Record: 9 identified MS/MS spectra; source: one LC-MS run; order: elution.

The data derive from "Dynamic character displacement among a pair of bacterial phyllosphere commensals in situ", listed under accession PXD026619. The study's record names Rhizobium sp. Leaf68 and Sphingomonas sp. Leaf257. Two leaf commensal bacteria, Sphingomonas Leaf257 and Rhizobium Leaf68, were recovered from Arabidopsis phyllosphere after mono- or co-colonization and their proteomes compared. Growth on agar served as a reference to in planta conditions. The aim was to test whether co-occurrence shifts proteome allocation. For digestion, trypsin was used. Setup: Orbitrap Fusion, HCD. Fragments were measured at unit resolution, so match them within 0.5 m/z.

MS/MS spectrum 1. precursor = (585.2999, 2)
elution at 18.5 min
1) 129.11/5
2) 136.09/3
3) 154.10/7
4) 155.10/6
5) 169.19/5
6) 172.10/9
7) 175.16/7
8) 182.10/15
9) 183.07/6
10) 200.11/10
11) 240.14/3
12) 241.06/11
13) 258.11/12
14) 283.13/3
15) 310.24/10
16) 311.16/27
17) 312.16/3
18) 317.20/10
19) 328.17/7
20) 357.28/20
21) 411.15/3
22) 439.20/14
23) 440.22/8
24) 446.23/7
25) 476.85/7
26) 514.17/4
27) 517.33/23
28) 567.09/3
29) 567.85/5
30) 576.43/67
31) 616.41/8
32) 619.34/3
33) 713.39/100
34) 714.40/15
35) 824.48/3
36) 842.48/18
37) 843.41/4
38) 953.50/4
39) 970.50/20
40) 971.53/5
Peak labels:
175.16  y1
317.20  y3
446.23  y4
517.33  y5
616.41  y6
713.39  y7
357.28  y7^2
842.48  y8
970.50  y9
200.11  b2
328.17  b3
824.48  y8-H2O
953.50  y9-NH3
476.85  y9-H2O^2
182.10  b2-H2O
310.24  b3-H2O
311.16  b3-NH3
439.20  b4-H2O
172.10  a2
576.43  parent-H2O^2
714.40  y7 iso1
843.41  y8 iso1
971.53  y9 iso1
Candidates:
  QAQEPVAEAAR [99%]

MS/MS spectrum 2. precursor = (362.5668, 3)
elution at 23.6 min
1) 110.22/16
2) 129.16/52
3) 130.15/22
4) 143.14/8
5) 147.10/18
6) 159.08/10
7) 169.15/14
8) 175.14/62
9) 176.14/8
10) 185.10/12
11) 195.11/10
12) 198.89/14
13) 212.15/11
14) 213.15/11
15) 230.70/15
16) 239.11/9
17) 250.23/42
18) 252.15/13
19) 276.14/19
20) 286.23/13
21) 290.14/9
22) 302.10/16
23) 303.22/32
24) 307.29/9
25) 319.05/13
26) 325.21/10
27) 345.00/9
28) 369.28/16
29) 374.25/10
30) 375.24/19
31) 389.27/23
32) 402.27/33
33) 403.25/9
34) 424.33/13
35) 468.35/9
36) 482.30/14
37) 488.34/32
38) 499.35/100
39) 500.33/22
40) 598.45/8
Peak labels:
175.14  y1
303.22  y2
402.27  y3
499.35  y4
250.23  y4^2
598.45  y5
276.14  b2
389.27  b3
195.11  b3^2
488.34  b4
286.23  y2-NH3
403.25  y3 iso1
500.33  y4 iso1
Candidates:
  M[Oxidation]KIVVPVKR [85%]
  M[Oxidation]KVLVPVKR [10%]
Different peptides fit this precursor.

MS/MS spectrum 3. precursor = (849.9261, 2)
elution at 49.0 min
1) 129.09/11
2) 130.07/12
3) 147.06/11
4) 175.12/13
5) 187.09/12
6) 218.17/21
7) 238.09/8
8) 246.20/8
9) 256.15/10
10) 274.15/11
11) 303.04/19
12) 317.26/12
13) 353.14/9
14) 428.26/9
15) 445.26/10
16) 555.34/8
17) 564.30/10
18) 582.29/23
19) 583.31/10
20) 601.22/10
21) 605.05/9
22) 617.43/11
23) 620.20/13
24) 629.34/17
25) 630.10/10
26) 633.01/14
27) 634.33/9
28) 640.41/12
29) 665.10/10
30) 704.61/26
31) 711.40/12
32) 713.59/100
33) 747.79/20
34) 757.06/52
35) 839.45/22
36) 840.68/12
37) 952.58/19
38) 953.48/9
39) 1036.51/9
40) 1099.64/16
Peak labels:
147.06  y1
218.17  y2
317.26  y3
445.26  y4
711.40  y6
839.45  y7
952.58  y8
1099.64  y9
629.34  y11^2
665.10  y12^2
713.59  y13^2
757.06  y14^2
187.09  b2
274.15  b3
129.09  y1-H2O
130.07  y1-NH3
428.26  y4-NH3
564.30  y5-H2O
256.15  b3-H2O
353.14  b4-H2O
246.20  a3
582.29  b7-H2O or y5
953.48  y8 iso1
Candidates:
  ADSPAGTFLQEHQVAK [99%]

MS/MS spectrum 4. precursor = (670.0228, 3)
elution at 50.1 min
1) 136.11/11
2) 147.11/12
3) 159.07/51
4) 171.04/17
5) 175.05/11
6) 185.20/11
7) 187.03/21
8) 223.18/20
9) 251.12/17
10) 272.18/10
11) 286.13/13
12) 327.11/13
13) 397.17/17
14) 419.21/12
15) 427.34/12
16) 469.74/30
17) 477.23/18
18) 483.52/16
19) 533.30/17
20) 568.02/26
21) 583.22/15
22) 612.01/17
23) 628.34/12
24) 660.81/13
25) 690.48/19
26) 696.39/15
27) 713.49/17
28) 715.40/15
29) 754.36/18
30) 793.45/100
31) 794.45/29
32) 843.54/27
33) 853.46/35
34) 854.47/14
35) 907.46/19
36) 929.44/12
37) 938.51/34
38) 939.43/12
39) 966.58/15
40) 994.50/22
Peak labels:
175.05  y1
272.18  y2
628.34  y5
715.40  y6
843.54  y8
754.36  b7
853.46  b8
427.34  b8^2
966.58  b9
583.22  b11^2
612.01  b12^2
477.23  y9-H2O^2
854.47  b8 iso1
Candidates:
  RPQADSVVLAQGASLENPR [99%]

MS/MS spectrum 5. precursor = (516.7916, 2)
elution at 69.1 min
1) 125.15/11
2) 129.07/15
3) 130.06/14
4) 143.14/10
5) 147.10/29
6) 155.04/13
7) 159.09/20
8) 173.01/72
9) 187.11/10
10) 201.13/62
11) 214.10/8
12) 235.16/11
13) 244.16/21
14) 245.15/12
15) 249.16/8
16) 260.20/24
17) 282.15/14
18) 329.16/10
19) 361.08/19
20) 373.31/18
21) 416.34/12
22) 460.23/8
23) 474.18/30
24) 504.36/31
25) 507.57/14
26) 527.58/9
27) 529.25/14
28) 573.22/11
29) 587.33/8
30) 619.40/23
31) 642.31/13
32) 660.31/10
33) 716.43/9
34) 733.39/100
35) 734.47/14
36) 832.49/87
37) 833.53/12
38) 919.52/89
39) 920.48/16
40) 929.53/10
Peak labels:
147.10  y1
260.20  y2
373.31  y3
504.36  y4
619.40  y5
733.39  y6
832.49  y7
919.52  y8
460.23  y8^2
201.13  b2
529.25  b5
660.31  b6
129.07  y1-H2O
282.15  b3-H2O
642.31  b6-H2O
173.01  a2
734.47  y6 iso1
833.53  y7 iso1
920.48  y8 iso1
Candidates:
  LSVNDMLIK [99%]

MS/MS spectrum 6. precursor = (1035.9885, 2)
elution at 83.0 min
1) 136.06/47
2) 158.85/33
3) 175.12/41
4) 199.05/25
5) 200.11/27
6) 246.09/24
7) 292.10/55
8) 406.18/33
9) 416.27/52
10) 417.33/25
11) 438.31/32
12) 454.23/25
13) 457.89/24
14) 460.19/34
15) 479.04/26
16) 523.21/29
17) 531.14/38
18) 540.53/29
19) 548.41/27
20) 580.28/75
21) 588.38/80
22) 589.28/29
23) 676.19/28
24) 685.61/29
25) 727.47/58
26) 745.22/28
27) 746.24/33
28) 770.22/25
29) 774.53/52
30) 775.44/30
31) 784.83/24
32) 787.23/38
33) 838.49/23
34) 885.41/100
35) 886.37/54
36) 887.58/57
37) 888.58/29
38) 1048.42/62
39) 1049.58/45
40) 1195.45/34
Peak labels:
175.12  y1
246.09  y2
523.21  y5
580.28  y6
727.47  y7
885.41  y9
1048.42  y10
1195.45  y11
292.10  b3
548.41  b6
416.27  b5-H2O
531.14  b6-NH3
745.22  b8-H2O
746.24  b8-NH3
406.18  a5
136.06  Imm-Y
886.37  y9 iso1
1049.58  y10 iso1
Candidates:
  AGYAANNTLFYGTFGGGYAR [99%]

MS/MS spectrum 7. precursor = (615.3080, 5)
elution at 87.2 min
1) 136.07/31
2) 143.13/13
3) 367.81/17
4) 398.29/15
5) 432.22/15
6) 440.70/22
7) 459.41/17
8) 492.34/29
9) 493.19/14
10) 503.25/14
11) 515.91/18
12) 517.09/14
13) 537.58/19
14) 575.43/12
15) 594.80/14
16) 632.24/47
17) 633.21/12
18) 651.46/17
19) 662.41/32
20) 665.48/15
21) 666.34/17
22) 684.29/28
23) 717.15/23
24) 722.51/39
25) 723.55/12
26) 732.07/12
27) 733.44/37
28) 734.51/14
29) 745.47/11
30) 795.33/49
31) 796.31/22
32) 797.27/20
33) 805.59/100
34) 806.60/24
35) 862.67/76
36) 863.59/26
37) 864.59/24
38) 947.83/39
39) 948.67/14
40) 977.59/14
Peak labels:
492.34  y4
662.41  y6
733.44  y7
977.59  y9
805.59  y14^2
537.58  y14^3
862.67  y15^2
575.43  y15^3
947.83  y17^2
632.24  y17^3
684.29  y19^3
722.51  y20^3
666.34  b5
795.33  b6
398.29  b6^2
136.07  Imm-Y
734.51  y7 iso1
796.31  b6 iso1
Candidates:
  YSHYDELDGVGINPNRHQLMAGLGLRF [99%]

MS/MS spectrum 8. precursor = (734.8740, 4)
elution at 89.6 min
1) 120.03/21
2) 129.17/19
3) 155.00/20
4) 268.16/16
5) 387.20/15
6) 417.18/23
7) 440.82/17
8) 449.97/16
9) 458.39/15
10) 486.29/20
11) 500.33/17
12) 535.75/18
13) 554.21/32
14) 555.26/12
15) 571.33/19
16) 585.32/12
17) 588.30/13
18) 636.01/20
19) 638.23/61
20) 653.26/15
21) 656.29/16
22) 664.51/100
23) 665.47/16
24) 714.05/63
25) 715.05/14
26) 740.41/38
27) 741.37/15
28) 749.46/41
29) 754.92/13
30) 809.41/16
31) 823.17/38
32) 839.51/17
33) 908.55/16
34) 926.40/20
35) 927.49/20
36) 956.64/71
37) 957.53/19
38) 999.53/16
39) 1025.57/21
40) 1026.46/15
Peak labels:
417.18  y4
554.21  y5
653.26  y6
839.51  y8
999.53  y9
535.75  y10^2
571.33  y11^2
636.01  y12^2
664.51  y13^2
714.05  y14^2
749.46  y15^2
823.17  y16^2
956.64  y19^2
638.23  y19^3
926.40  b9
1025.57  b10
809.41  b8-H2O
740.41  y7 or b7
120.03  Imm-F
555.26  y5 iso1
1026.46  b10 iso1
Candidates:
  LKDGNPDSVVPGLFAVGEAAC[Carbamidomethyl]VSVHGANR [99%]

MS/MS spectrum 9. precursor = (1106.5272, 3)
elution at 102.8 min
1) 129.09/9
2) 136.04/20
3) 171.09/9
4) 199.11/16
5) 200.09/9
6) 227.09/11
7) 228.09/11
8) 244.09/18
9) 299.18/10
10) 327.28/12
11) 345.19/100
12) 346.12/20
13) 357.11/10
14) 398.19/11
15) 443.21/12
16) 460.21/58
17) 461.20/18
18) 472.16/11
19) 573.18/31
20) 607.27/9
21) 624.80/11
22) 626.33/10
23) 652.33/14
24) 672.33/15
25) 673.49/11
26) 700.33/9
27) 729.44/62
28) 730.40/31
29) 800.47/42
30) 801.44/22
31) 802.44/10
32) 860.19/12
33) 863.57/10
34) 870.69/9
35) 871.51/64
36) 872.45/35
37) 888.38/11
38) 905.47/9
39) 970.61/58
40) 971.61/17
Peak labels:
345.19  y3
460.21  y4
573.18  y5
729.44  y7
800.47  y8
871.51  y9
970.61  y10
227.09  b2
700.33  b6
888.38  b8
129.09  y1-H2O
327.28  y3-H2O
443.21  y4-NH3
199.11  a2
672.33  y6 or a6
136.04  Imm-Y
461.20  y4 iso1
730.40  y7 iso1
872.45  y9 iso1
971.61  y10 iso1
Candidates:
  LLDQDDTSFGFNASTDTYENLVAAGVIDPTK [90%]